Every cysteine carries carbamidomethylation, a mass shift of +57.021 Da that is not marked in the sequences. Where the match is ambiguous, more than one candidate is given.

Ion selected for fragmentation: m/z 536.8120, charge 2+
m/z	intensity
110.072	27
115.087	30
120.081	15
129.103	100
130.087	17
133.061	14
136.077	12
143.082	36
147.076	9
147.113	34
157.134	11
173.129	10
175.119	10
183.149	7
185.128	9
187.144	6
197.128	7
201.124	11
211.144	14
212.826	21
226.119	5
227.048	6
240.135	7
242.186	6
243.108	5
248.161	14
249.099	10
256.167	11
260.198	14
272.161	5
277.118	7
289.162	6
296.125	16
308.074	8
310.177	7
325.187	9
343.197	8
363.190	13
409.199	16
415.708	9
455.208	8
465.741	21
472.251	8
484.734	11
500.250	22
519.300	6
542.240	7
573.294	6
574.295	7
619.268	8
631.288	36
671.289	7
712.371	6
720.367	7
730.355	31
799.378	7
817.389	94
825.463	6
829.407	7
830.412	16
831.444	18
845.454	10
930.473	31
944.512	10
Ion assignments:
mz,ion
147.11,y1
248.16,y2
845.45,y7
944.51,y8
712.37,b6
825.46,b7
129.10,y1-H2O
130.09,y1-NH3
211.14,b2-NH3
243.11,b4-NH3(2+)
Likeliest peptide: KVCNPIITK (80%)

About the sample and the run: The sample was obtained from Danio rerio. Peptides were generated by digestion with trypsin. Spectra were recorded on Q Exactive HF using HCD fragmentation.